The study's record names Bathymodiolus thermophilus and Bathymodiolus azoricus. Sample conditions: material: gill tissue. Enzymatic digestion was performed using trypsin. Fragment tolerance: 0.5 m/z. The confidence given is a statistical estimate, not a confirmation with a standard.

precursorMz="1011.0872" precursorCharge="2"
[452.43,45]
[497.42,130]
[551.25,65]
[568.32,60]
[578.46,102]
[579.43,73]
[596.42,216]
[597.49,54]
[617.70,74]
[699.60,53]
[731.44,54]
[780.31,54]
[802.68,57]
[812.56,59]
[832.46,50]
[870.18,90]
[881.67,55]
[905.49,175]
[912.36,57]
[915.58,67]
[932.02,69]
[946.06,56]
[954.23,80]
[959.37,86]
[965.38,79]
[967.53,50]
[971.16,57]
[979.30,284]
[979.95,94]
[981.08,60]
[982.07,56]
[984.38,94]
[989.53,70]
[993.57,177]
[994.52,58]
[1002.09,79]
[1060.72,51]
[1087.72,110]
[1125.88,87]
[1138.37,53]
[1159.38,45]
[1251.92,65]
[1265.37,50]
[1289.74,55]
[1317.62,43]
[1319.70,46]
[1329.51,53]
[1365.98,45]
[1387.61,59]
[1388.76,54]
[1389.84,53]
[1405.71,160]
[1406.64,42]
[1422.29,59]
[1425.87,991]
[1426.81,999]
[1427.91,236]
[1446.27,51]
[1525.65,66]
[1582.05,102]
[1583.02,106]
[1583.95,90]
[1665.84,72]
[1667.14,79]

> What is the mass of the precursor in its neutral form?
It is 2020.160 Da, since (m/z − 1.00728) × 2 gives that value.

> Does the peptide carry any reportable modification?
No, nothing to report.

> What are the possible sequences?
IVAGVGVPQITAIADVADALK (near certain)

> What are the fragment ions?
b6 (497.42), b7-H2O (578.46), b7 (596.42), b7 iso1 (597.49), y7 (731.44), y19^2 (905.49), y9 (915.58), y11 (1087.72), y14 (1425.87), y14 iso1 (1426.81), y16 (1582.05), y16 iso1 (1583.02)

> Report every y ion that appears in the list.
y7, y9, y11, y14, y16 and y19.

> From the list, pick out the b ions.
b6 and b7.

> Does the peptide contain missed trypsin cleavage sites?
None present.

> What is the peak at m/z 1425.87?
The peak at m/z 1425.87 is assigned to y14, which represents the last 14 residues (PQITAIADVADALK), charge 1+.